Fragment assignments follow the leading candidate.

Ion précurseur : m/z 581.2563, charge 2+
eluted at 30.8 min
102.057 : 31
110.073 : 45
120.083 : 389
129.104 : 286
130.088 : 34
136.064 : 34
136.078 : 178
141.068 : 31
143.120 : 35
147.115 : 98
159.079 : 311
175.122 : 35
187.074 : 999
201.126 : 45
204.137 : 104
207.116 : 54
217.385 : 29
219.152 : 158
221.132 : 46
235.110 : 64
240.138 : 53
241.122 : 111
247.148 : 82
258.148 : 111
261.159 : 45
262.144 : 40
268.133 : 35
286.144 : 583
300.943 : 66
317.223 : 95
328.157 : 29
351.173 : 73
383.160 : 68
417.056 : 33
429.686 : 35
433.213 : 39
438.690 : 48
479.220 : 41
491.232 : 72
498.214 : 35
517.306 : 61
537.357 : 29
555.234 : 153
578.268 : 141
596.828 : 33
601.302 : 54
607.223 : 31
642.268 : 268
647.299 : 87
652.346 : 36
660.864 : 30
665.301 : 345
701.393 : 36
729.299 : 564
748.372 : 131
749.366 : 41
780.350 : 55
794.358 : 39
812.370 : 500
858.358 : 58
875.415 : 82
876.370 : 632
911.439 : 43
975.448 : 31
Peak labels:
m/z 147.115: y1 +K
m/z 204.137: y2 +G
m/z 351.173: y3 +M[Oxidation]
m/z 498.214: y4 +M[Oxidation]
m/z 555.234: y5 +G
m/z 642.268: y6 +S
m/z 729.299: y7 +S
m/z 876.370: y8 +F
m/z 438.690: y8++
m/z 975.448: y9 +V
m/z 187.074: b2 +DA
m/z 286.144: b3 +V
m/z 433.213: b4 +F
m/z 129.104: y1-H2O
m/z 130.088: y1-NH3
m/z 491.232: y5-CH4SO
m/z 578.268: y6-CH4SO
m/z 665.301: y7-CH4SO
m/z 812.370: y8-CH4SO
m/z 858.358: y8-H2O
m/z 429.686: y8-H2O++
m/z 911.439: y9-CH4SO
m/z 479.220: y9-H2O++
m/z 268.133: b3-H2O
m/z 159.079: a2
m/z 258.148: a3
m/z 207.116: internal FS-CO
m/z 219.152: internal VF-CO
m/z 235.110: internal FS
m/z 247.148: internal VF
m/z 120.083: imm. F
Proposed sequence: DAVFSSGM[Oxidation]M[Oxidation]GK
Match confidence: 0.99
Modifications: oxidation on M8 and oxidation on M9 | Bonds covered: 9 of 10 | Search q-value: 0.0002 | Precursor neutral mass: 1160.498 Da

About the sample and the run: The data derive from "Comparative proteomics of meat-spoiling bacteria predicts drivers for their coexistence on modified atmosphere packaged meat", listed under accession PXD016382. Sample details: material: bacterial cells; medium: meat simulation medium; time: exponential growth phase. The digestion used trypsin. Spectra from Q Exactive HF-X, fragmentation method HCD.